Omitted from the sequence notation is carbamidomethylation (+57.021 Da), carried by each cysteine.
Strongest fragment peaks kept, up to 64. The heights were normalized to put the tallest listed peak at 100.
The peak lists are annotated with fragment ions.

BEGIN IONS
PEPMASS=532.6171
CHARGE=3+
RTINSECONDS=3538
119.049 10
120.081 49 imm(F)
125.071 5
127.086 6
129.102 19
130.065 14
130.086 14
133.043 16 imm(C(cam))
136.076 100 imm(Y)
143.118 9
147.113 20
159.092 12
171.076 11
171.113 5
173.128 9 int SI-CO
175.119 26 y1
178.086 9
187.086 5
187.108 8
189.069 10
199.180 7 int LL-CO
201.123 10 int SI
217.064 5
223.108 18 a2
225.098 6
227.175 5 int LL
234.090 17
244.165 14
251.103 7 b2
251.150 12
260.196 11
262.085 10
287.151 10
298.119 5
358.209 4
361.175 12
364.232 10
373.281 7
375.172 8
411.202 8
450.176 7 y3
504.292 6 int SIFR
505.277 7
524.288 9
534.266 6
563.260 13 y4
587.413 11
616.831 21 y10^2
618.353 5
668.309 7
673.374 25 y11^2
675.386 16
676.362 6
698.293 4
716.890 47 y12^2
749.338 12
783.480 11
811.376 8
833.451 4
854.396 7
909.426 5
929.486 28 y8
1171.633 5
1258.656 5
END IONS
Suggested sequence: YSIFRPGVLLCDR, 0.99
Modified residues: only the fixed ones; Chemical formula: C72H114N20O19S; Calculated mass: 1594.8290 Da; Mass error: +0.3 ppm; Backbone bonds with an ion: 7 of 12; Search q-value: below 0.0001; Precursor neutral mass: 1594.829 Da

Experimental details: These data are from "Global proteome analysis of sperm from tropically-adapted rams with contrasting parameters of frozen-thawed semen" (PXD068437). Sample from Ovis aries. Washed sperm lysed in urea buffer, acetone-precipitated, reduced with DTT, alkylated with iodoacetamide, trypsin digested, C18 desalted; nano-UHPLC C18 with 170 min gradient, Q Exactive Plus, positive-mode DDA top-20 HCD, technical duplicates. The sample: strain: hair sheep. The enzyme used for digestion was trypsin. Measurements were performed with Q Exactive Plus as the instrument.